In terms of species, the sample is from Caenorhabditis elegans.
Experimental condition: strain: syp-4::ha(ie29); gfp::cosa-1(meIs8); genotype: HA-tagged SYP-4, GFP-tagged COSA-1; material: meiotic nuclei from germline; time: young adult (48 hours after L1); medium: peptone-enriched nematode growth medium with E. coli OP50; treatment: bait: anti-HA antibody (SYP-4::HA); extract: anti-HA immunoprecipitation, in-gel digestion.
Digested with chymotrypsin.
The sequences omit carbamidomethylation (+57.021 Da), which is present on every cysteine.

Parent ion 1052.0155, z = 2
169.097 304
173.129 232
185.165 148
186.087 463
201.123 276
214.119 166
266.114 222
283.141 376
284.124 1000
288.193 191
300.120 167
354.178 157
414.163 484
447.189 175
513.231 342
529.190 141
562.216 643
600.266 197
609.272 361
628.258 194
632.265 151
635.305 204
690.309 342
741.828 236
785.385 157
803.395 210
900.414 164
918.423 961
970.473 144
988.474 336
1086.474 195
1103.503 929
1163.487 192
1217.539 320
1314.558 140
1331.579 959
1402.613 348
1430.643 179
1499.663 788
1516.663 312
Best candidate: ANPADYDKIDPSDNVSIVGL [fairly high]
PTMs: none
Explained intensity: 53%
Backbone bonds with an ion: 9 of 19
From protein: Probable aconitate hydratase, mitochondrial (aco-2, P34455)
Residues: 704-723
Organism: Caenorhabditis elegans
Precursor neutral mass: 2102.016 Da
Stretches of unproven order: A1-N2, D5-Y6, D7-I9, P11-D13, V15-I17, V18-L20
Labelled peaks: 284.124 internal-PAD; 1103.503 b10; 562.216 internal-PADYD; 414.163 internal-PSDN; 186.087 b2; 283.141 b3; 1402.613 b13; 513.231 internal-PSDNV; 690.309 internal-PADYDK; 988.474 b9; 1516.663 b14; 266.114 b3-NH3; 600.266 internal-PSDNVS; 1086.474 b10-NH3; 288.193 y3; 447.189 internal-PADY; 300.120 internal-DPS; 354.178 b4; 632.265 b6; 970.473 b9-H2O